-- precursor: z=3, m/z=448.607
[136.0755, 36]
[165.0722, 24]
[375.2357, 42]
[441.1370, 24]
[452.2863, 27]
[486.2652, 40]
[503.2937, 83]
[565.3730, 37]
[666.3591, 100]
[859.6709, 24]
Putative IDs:
1. QLPLLLYQVTR (firm)
Modified residues: none | Theoretical neutral mass: 1342.7973 Da | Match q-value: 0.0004 | Species: Rattus norvegicus | Observed mass: 1342.799 Da | Residues the ladder does not order: Q1-L4, V9-R11
What each peak is:
m/z 375.2357: y(3)
m/z 503.2937: y(4)
m/z 666.3591: y(5)
m/z 452.2863: b(4)
m/z 565.3730: b(5)
m/z 486.2652: y(4)-NH3
m/z 136.0755: imm(Y)

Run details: The origin of the sample is Rattus norvegicus. The peptides result from digestion with trypsin. Instrument and fragmentation method: Orbitrap Exploris 480, HCD.